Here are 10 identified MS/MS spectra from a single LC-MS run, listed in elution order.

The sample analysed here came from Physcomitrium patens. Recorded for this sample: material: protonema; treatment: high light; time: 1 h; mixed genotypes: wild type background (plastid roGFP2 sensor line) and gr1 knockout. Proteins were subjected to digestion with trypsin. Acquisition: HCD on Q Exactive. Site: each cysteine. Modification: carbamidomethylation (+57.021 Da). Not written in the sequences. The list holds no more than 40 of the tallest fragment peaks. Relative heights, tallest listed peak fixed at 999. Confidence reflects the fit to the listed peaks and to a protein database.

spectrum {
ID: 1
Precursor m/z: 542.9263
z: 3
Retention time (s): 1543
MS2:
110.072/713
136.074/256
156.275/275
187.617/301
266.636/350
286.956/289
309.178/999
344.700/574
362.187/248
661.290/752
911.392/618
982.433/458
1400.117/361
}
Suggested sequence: HKEHIASYGEGNER
Estimated confidence: fairly confident
Mass error: +1.5 ppm
Bond coverage: 4 of 13
Peak identities:
110.072,immonium H
136.074,immonium Y
266.636,b4(2+)
661.290,y6
911.392,y8
982.433,y9

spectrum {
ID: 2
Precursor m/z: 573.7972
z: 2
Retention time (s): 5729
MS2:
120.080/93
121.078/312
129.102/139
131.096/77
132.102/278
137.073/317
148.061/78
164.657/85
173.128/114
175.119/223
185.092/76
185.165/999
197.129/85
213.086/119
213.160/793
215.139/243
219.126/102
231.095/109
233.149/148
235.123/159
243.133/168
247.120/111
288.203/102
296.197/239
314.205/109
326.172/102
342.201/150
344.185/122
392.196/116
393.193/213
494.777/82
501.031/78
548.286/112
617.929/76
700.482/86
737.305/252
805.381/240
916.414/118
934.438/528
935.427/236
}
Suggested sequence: VLEEQMEIR
Estimated confidence: confident
Mass error: +4.2 ppm
Bond coverage: 5 of 8
Protein: Cytochrome P450 (LOC112276049, A0A2K1II26)
Peak identities:
175.119,y1
185.165,a2
213.160,b2
215.139,LE-CO internal
243.133,LE internal
288.203,y2
314.205,a3
342.201,b3
548.286,y4
805.381,y6
916.414,y7-H2O

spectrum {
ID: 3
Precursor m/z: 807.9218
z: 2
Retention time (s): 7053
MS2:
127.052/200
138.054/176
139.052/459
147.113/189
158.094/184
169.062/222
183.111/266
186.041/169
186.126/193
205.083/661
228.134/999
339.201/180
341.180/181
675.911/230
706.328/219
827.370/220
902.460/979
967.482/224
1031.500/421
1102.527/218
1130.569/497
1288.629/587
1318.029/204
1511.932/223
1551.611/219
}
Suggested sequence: GAVVGTVEPVDEVTSR
Estimated confidence: fairly confident
Mass error: +1.8 ppm
Bond coverage: 6 of 15
Protein: Myb-like domain-containing protein (LOC112273491, A0A2K1IUS1)
Peak identities:
158.094,y1-NH3
228.134,b3
706.328,y6
902.460,y8
1031.500,y9
1130.569,y10
1288.629,y12

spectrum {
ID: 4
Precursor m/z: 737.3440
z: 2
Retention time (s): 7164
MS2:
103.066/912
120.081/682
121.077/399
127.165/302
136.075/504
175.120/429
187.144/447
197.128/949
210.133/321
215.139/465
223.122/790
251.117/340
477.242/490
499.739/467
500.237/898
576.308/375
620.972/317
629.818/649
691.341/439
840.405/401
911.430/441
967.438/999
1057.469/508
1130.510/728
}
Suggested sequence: LTEYFEDVSNTR
Estimated confidence: confident
Mass error: -3.3 ppm
Bond coverage: 7 of 11
Protein: Uncharacterized protein (LOC112286073, A9RYA4)
Peak identities:
120.081,immonium F
136.075,immonium Y
175.120,y1
187.144,a2
197.128,b2-H2O
215.139,b2
477.242,y4
576.308,y5
691.341,y6
967.438,y8
1130.510,y9

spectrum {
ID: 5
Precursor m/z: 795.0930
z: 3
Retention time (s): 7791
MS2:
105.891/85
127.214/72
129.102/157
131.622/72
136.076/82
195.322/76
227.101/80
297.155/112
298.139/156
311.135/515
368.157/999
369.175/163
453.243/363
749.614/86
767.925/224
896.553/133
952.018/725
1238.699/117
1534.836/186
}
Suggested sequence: [Gln->pyro-Glu]-QAQGIPEAAPAQAAEAPVSAAPVKK
Estimated confidence: fairly confident
Mass error: +1.2 ppm
Bond coverage: 6 of 24
Protein: Ribosomal protein L19 (PHYPA_020261, A9T000)
Peak identities:
129.102,y1-H2O
227.101,PE internal
297.155,PAQ internal
298.139,PEA internal
311.135,b3
368.157,b4
369.175,PEAA internal
767.925,y16(2+)
896.553,y9
952.018,y20(2+)
1238.699,y13
1534.836,y16

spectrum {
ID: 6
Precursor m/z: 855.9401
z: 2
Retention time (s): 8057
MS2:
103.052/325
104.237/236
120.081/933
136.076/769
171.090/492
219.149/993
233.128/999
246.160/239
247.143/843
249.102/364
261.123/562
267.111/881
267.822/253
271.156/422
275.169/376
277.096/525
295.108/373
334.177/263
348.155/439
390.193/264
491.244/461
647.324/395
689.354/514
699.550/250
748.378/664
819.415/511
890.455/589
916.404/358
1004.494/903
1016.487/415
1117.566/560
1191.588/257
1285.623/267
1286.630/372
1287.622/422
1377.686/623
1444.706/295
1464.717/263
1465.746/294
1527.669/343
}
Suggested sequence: FVSPYLNAATGVTDQK
Estimated confidence: confident
Mass error: +1.9 ppm
Bond coverage: 11 of 15
Protein: HVA22-like protein (LOC112290511, A9U1L1)
Peak identities:
120.081,immonium F
136.076,immonium Y
219.149,a2
233.128,PY-CO internal
247.143,b2
261.123,PY internal
275.169,y2
334.177,b3
348.155,SPY internal
390.193,y3
491.244,y4
647.324,y6
689.354,y13(2+)
748.378,y7
819.415,y8
890.455,y9
1004.494,y10
1117.566,y11
1377.686,y13
1464.717,y14

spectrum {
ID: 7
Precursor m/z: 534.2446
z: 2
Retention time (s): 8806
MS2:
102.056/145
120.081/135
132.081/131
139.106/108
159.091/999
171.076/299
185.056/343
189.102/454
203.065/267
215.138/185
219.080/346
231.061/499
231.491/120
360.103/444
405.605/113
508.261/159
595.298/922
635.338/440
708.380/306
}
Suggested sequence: DDEISWFR
Estimated confidence: confident
Mass error: +2.5 ppm
Bond coverage: 4 of 7
Protein: ABC-type xenobiotic transporter (LOC112289579, A0A2K1JQH6)
Peak identities:
102.056,immonium E
120.081,immonium F
159.091,immonium W
203.065,a2
231.061,b2
360.103,b3
508.261,y3
595.298,y4
708.380,y5

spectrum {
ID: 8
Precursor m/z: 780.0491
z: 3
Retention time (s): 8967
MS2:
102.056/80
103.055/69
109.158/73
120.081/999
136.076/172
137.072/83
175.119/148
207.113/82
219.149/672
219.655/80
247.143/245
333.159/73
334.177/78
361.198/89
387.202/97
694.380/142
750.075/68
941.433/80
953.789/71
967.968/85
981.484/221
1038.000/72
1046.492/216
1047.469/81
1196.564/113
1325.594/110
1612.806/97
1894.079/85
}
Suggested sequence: FVSAYGQFLESQGETPVHWR
Estimated confidence: fairly confident
Mass error: +3.3 ppm
Bond coverage: 7 of 19
Protein: glycerate dehydrogenase (LOC112294925, A9RE03)
Peak identities:
102.056,immonium E
120.081,immonium F
136.076,immonium Y
175.119,y1
219.149,a2
247.143,b2
334.177,b3
361.198,y2
387.202,b4-H2O
694.380,y5
981.484,y8
1038.000,y18-NH3(2+)
1046.492,y18(2+)
1196.564,y10

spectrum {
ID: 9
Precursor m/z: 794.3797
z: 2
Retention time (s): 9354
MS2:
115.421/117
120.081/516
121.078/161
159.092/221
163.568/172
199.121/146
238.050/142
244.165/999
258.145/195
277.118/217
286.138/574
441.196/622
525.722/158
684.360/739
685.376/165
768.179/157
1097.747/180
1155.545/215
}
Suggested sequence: DGLFEENVPDLDPK
Estimated confidence: fairly confident
Mass error: -1.0 ppm
Bond coverage: 4 of 13
Protein: Ubiquitin-like domain-containing protein (LOC112281504, A0A7I4FPB8)
Peak identities:
120.081,immonium F
244.165,y2
258.145,a3
277.118,FE internal
286.138,b3
441.196,PDLD internal
684.360,y6
1155.545,y10

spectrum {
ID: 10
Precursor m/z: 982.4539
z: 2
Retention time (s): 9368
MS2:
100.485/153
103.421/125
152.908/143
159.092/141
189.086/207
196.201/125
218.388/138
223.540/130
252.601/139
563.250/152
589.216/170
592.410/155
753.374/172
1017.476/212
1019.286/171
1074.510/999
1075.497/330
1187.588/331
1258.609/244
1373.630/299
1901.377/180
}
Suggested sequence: TSTDWDALGYTSGFDTVK
Estimated confidence: fairly confident
Mass error: +4.3 ppm
Bond coverage: 7 of 17
Protein: NAD(P)-binding domain-containing protein (LOC112278073, A9RF95)
Peak identities:
159.092,immonium W
189.086,b2
753.374,y7
1017.476,y9
1074.510,y10
1187.588,y11
1258.609,y12
1373.630,y13